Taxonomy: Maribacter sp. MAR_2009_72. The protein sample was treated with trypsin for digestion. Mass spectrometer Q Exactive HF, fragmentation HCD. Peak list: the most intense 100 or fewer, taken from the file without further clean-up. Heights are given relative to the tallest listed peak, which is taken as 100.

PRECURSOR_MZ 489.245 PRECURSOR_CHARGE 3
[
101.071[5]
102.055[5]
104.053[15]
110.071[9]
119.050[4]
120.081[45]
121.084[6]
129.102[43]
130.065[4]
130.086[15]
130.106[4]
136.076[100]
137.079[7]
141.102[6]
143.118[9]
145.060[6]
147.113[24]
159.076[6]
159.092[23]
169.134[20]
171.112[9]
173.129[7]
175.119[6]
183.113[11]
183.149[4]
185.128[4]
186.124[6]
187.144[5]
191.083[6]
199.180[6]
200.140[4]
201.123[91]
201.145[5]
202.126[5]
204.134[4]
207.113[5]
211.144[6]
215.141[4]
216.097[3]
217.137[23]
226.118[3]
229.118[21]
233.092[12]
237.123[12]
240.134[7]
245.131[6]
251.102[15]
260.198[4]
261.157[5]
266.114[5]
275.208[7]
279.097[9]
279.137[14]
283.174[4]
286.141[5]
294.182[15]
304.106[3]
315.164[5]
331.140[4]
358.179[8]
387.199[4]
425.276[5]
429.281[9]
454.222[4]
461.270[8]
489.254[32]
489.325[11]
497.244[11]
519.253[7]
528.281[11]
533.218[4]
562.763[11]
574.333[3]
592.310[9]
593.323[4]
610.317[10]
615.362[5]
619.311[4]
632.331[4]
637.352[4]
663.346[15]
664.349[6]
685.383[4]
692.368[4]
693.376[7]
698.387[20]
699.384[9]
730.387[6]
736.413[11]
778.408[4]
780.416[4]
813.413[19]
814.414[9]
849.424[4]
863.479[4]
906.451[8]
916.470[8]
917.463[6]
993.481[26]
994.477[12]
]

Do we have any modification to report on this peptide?
No modification to report.

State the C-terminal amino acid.
K = lysine.

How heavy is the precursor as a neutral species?
By the relation M = (m/z − 1.00728) × 3, M is 1464.713 Da.

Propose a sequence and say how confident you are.
DLLMSGWAMGEKK [near certain, 99%]

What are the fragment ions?
* 102.055 = imm E
* 104.053 = imm M
* 129.102 = y1-H2O
* 130.086 = y1-NH3
* 130.106 = y1-H2O+i
* 147.113 = y1
* 159.092 = imm W
* 201.123 = a2
* 202.126 = a2+i
* 229.118 = b2
* 275.208 = y2
* 315.164 = GEK internal
* 331.140 = SGW internal
* 461.270 = y4
* 497.244 = y9^2
* 562.763 = y10^2
* 592.310 = y5
* 619.311 = y11^2
* 663.346 = y6
* 664.349 = y6+i
* 849.424 = y7
* 906.451 = y8
* 993.481 = y9
* 994.477 = y9+i

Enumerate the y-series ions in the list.
y1, y2, y4, y5, y6, y7, y8, y9, y10 and y11.